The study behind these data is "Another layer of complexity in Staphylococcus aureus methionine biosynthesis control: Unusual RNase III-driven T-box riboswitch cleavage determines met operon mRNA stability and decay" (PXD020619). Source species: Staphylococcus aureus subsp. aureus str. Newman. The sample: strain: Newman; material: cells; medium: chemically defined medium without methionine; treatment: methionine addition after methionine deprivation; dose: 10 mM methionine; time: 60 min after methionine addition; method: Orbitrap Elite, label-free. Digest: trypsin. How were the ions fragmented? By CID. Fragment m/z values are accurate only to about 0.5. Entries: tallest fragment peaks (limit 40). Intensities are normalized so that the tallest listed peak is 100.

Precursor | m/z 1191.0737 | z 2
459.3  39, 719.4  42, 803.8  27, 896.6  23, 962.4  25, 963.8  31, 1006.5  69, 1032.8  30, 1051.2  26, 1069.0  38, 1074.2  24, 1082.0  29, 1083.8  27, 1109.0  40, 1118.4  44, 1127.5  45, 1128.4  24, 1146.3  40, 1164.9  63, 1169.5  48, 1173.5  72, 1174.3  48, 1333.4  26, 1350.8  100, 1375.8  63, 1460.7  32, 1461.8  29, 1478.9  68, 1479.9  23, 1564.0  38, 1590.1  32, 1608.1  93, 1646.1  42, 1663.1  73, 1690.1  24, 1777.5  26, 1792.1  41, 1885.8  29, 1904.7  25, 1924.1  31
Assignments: {"y6": 719.4, "y9": 1006.5, "y12": 1350.8, "y13": 1478.9, "y14": 1608.1, "y17(2+)": 962.4, "y19(2+)": 1083.8, "b4": 459.3, "b12": 1375.8, "b14": 1564.0, "b15": 1663.1, "b16": 1792.1, "b16(2+)": 896.6, "b20(2+)": 1118.4, "y15-NH3": 1690.1, "y13 iso1": 1479.9}
Candidate: TNKDESVEKNTESTVEETNVK (0.99)
PTMs: none; Elemental formula: C96H161N27O43; Matched intensity: 48%; Bond coverage: 10 of 20; Protein: Protein GrpE (grpE, A6QHC4); Neutral mass: 2380.133 Da; Order not shown by the fragments: T1-N2, K3-D4, E5-V7, N10-E12, S13-T14, E17-V20